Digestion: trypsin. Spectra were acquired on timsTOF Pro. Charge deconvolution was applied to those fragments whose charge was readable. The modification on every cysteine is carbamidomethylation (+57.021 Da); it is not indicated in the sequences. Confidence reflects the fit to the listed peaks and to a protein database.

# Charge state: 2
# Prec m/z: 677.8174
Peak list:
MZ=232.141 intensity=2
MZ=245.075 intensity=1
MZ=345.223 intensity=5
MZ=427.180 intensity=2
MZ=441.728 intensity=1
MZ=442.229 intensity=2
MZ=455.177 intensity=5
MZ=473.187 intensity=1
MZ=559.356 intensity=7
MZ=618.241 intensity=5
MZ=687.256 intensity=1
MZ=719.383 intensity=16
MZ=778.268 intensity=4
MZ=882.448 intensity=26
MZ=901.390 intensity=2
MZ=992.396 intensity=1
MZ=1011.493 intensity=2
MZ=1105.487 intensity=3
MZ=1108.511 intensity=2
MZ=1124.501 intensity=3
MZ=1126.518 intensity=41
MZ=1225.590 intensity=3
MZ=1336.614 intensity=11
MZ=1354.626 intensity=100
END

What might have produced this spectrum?
EVDEYCK[hydroxyisobutyryl]IGR - 0.90

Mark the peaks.
232.141: y2, 345.223: y3, 559.356: y4, 719.383: y5, 882.448: y6, 441.728: y6 2+, 1011.493: y7, 1126.518: y8, 1225.590: y9, 473.187: b4, 1108.511: y8-H2O, 455.177: b4-H2O, 618.241: b5-H2O, 778.268: b6-H2O, 992.396: b7-H2O, 1105.487: b8-H2O, 1354.626: precursor, 245.075: int. DE